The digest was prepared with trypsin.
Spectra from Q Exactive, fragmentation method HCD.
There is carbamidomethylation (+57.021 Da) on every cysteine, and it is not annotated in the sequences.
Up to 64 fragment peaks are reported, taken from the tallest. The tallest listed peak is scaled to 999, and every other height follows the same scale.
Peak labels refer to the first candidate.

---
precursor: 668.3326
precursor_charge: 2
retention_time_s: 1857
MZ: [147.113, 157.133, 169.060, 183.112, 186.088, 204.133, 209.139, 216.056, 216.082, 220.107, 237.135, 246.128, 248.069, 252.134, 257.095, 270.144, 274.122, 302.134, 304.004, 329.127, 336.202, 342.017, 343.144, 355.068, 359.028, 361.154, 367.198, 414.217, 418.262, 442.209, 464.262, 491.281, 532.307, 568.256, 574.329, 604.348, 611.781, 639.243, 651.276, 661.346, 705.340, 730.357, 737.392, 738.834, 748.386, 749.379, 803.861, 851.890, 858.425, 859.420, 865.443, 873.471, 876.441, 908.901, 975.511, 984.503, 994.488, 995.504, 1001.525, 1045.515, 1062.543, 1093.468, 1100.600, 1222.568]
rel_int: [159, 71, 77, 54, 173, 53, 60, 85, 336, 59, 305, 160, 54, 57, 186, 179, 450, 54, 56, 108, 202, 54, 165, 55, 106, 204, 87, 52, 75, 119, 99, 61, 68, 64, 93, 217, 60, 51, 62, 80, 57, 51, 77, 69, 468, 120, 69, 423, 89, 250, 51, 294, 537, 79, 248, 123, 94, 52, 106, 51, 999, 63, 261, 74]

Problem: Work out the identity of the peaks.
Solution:
y_1: 147.113
a_2: 246.128
CS internal: 248.069
b_2: 274.122
b_3-H2O: 343.144
b_3: 361.154
y_4: 418.262
b_4-H2O: 442.209
y_5: 532.307
y_11++: 611.781
y_6: 661.346
y_7: 748.386
y_8-H2O: 858.425
y_8-NH3: 859.420
y_8: 876.441
y_9: 975.511
y_10-NH3: 1045.515
y_10: 1062.543
y_11: 1222.568

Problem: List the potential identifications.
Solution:
1. LCSVQSENSALK | 99%
Further peaks fit a co-eluting peptide: VHVQPAVDTSGVK (2+), giving b_2 237.135, b_3 336.202, b_4 464.262, y_5 491.281, y_9 873.471, y_10 1001.525, y_11 1100.600